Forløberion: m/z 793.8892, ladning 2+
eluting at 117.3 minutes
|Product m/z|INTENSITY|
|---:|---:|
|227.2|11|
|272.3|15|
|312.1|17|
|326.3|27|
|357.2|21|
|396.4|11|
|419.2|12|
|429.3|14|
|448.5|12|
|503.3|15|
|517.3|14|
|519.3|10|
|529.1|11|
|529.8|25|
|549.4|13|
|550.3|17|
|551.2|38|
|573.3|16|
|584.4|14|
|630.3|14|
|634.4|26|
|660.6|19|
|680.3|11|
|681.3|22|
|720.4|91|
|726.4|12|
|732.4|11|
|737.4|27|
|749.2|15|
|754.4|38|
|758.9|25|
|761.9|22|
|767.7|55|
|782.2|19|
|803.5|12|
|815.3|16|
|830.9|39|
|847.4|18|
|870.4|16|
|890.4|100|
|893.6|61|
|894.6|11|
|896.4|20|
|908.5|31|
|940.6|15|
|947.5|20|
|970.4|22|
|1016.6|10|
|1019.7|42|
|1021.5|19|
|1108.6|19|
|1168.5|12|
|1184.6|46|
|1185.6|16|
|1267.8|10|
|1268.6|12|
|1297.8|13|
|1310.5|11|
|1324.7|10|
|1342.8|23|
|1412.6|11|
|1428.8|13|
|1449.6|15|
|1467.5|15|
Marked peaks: 272.3 (y2) | 419.2 (y3) | 550.3 (y4) | 893.6 (y7) | 1021.5 (y8) | 1184.6 (y9) | 1342.8 (y11) | 720.4 (y12^2) | 908.5 (b8) | 1168.5 (b10) | 1412.6 (b12) | 1268.6 (y10-17) | 1324.7 (y11-18) | 227.2 (b2-18) | 890.4 (b8-18) | 894.6 (y7+i) | 1185.6 (y9+i)
Proposed sequence: FPGTYQTLEMFPR (confidence 99%)
Chemical formula: C74H107N17O20S | Mass error: +2.5 ppm | Explained intensity: 36% | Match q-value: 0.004 | From protein: Ceruloplasmin (CP, P00450) | Protein positions: 1019-1031 | Species: Homo sapiens | Cleavage: one end was not made by the enzyme

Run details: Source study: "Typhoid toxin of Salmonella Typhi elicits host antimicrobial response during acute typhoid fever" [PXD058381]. The sample was prepared from Homo sapiens. Experimental condition: material: blood plasma, immunodepleted of 14 abundant proteins. Digestion enzyme: trypsin. MS2 spectra: CID, acquired on LTQ Orbitrap Elite. The fragment scans are low resolution (about ±0.5 m/z).